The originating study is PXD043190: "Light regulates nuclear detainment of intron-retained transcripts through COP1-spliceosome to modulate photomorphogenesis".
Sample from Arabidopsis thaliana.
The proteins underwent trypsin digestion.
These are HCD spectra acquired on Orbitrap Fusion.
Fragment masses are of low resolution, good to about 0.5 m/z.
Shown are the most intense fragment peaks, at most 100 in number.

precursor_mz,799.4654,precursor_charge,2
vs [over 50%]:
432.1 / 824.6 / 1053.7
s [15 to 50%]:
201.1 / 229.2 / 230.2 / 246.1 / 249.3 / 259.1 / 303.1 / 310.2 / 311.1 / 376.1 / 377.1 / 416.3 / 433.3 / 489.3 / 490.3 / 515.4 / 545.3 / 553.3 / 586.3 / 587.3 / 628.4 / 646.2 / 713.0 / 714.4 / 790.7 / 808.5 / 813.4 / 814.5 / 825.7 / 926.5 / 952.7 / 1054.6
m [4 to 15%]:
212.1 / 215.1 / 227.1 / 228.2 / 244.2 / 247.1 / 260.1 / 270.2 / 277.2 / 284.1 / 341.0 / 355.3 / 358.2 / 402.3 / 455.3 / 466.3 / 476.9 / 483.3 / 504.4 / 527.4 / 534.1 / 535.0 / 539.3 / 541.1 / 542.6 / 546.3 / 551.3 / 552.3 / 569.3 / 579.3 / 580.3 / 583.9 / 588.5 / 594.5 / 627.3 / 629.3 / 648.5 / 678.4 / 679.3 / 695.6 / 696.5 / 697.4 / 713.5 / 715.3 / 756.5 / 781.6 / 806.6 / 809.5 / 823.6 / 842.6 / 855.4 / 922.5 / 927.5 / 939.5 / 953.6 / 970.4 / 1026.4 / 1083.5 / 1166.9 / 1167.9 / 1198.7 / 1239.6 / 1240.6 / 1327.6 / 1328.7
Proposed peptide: [Acetyl]-MEEITKPVLVGIVK
Probability correct: 0.99
Modified residues: acetylation on the N-terminus | Elemental formula: C73H128N16O21S | Mass error: +0.1 ppm
Assigned peaks: 246.1 is y2, 416.3 is y4, 515.4 is y5, 628.4 is y6, 824.6 is y8, 952.7 is y9, 1053.7 is y10, 1166.9 is y11, 583.9 is y11^2, 648.5 is y12^2, 713.0 is y13^2, 303.1 is b2, 432.1 is b3, 545.3 is b4, 646.2 is b5, 970.4 is b8, 1083.5 is b9, 1239.6 is b11, 229.2 is y2-NH3, 476.9 is y9^2 or b8-H2O^2, 790.7 is precursor-H2O^2, 433.3 is b3 isotope, 629.3 is y6 isotope, 825.7 is y8 isotope, 953.6 is y9 isotope, 1054.6 is y10 isotope, 1167.9 is y11 isotope, 1240.6 is b11 isotope